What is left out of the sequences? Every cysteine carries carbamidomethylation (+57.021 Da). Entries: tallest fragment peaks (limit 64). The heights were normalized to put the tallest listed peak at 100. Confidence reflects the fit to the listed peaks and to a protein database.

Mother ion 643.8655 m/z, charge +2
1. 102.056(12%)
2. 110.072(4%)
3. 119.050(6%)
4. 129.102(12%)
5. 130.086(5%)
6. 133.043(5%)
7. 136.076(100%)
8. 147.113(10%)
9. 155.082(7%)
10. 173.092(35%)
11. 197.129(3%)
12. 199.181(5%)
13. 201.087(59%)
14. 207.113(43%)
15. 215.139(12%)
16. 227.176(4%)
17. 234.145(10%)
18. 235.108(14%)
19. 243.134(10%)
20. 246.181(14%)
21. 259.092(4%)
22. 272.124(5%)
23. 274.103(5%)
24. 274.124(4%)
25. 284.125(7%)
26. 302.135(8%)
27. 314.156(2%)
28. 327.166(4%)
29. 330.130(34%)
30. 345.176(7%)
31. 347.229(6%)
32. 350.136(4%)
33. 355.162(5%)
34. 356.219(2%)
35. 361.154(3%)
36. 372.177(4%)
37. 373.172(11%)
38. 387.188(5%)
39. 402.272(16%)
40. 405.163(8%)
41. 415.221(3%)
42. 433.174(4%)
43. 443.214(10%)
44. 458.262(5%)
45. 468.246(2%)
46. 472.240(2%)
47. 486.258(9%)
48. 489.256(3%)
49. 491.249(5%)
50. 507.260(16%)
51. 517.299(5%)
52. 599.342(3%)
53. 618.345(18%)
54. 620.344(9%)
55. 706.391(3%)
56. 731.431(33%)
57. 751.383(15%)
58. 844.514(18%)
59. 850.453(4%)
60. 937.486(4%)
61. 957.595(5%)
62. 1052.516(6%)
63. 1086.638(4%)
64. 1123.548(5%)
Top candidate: AEELIITDGVVK 0.99
Modifications: none
Calculated monoisotopic mass: 1285.7129 Da
Error: +2.7 ppm
Cleavages seen: 9 of 11
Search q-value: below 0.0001
Protein match: Urocanate reductase (FUT82_04145, A0A0B7GRK1)
Residues whose order the peaks leave open: A1-E2, G9-V10
Peak identities:
y_1: 147.11
y_2: 246.18
y_4: 402.27
y_5: 517.30
y_6: 618.35
y_7: 731.43
y_8: 844.51
y_9: 957.60
y_10: 1086.64
b_2: 201.09
b_3: 330.13
b_4: 443.21
y_1-18: 129.10
y_1-17: 130.09
y_11-18^2: 599.34
a_2: 173.09
a_3: 302.14
a_4: 415.22
int. DGV: 272.12
int. TDG: 274.10
int. ELI: 356.22
int. EEL: 372.18
int. TDGV: 373.17
int. ITDG: 387.19
Imm-E: 102.06
Apparently also in the isolation window: YADSVMLCLSK/2 at m/z 643.81, with y_2 234.15, b_2 235.11, y_3 347.23, b_3 350.14, y_4 507.26, y_5 620.34, y_6 751.38, y_7 850.45, y_8 937.49, y_9 1052.52, y_10 1123.55

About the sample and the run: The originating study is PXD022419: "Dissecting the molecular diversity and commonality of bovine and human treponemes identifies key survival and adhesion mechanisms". Conditions of this sample: material: cell pellet. The protease used was trypsin. The mass spectrometer used for acquisition was Q Exactive.